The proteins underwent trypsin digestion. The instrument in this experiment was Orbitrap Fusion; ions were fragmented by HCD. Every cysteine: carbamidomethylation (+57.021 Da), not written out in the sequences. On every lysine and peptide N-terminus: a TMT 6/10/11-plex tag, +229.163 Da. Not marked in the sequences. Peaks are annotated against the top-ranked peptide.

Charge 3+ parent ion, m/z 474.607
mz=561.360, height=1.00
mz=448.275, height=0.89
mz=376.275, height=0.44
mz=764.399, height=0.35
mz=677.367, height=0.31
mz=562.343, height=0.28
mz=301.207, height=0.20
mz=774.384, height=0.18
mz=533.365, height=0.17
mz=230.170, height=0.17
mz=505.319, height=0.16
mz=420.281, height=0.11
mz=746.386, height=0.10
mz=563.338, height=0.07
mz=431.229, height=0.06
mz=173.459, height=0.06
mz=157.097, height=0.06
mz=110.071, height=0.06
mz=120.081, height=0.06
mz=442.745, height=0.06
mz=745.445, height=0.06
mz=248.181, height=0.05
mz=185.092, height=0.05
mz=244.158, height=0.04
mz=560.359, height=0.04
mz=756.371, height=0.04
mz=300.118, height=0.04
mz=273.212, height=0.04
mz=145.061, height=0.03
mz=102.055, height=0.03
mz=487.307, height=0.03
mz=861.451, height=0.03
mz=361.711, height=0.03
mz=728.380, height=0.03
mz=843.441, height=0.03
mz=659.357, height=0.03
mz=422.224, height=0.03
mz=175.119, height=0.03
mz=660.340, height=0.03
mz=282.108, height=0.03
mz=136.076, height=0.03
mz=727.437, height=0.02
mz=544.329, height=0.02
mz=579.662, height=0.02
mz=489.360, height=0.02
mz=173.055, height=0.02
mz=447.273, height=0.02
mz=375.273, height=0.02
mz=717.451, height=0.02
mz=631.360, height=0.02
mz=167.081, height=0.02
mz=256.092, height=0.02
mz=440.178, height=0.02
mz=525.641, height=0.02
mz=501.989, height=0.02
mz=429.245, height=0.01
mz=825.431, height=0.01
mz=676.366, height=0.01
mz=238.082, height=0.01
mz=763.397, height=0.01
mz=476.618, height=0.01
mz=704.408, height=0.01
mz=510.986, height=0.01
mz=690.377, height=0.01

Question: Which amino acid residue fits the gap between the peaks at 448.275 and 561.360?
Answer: With a residue mass of 113.084, leucine or isoleucine (L/I) matches the gap of 113.085.

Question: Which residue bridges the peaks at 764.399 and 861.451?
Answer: The residue matching the gap of 97.052 is proline (P), residue mass 97.053.

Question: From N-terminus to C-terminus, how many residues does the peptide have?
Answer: The peptide is 9 residues long.

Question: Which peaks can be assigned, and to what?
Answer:
y1 +K	376.275
y2 +E	505.319
y3 +G	562.343
y4 +N(deam)	677.367
y5 +S	764.399
y6 +P	861.451
y6^2+	431.229
b1 +A	301.207
b2 +F	448.275
b3 +L	561.360
b5 +PS	745.445
y2-H2O	487.307
y2-H2O^2+	244.158
y3-H2O	544.329
y4-H2O	659.357
y4-NH3	660.340
y5-H2O	746.386
y6-H2O^2+	422.224
b5-H2O	727.437
b6-NH3	843.441
a1	273.212
a2	420.281
a3	533.365
a5	717.451
internal N(deam)G-CO	145.061
internal PS-CO	157.097
internal PS-H2O	167.081
internal N(deam)G	173.055
internal PS	185.092
internal PSN(deam)-H2O	282.108
internal PSN(deam)	300.118
imm E	102.055
imm F	120.081
tag ion	230.170

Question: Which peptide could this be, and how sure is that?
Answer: AFLPSN(deam)GEK
Reliability: confident, 99%

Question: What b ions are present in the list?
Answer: b1, b2, b3 and b5.

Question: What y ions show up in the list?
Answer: y1, y2, y3, y4, y5 and y6.

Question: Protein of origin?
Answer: Cilia-and flagella-associated protein 96 (CFAP96, A7E2U8), residues 97 to 105.

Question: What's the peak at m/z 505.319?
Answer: Peak m/z 505.319 -> y2: the last 2 residues (EK), charge 1+.